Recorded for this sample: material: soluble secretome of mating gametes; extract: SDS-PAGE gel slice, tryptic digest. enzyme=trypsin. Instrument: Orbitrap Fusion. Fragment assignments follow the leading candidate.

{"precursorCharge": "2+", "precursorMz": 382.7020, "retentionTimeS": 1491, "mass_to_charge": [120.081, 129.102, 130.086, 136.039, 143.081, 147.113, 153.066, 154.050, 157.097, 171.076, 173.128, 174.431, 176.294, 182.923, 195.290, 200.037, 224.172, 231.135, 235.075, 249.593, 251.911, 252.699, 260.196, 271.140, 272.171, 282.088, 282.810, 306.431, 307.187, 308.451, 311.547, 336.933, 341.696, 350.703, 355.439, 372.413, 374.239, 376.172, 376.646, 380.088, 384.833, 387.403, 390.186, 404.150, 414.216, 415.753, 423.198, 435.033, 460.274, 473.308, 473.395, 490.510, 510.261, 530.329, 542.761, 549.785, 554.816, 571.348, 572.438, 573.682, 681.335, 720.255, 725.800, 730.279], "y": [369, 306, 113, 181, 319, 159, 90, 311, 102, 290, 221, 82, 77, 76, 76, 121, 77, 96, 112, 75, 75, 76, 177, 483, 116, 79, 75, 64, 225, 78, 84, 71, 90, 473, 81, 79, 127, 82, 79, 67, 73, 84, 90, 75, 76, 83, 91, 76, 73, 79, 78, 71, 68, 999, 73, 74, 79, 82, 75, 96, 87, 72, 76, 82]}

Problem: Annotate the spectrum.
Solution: 147.113 y1 +K; 260.196 y2 +L; 374.239 y3 +N; 473.308 y4 +V; 530.329 y5 +G; 235.075 b2 +SM[Oxidation]; 129.102 y1-H2O; 130.086 y1-NH3; 171.076 b2-CH4SO; 350.703 p-CH4SO++; 271.140 int(GVN)

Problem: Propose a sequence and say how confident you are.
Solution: SM[Oxidation]GVNLK (near certain, 99%)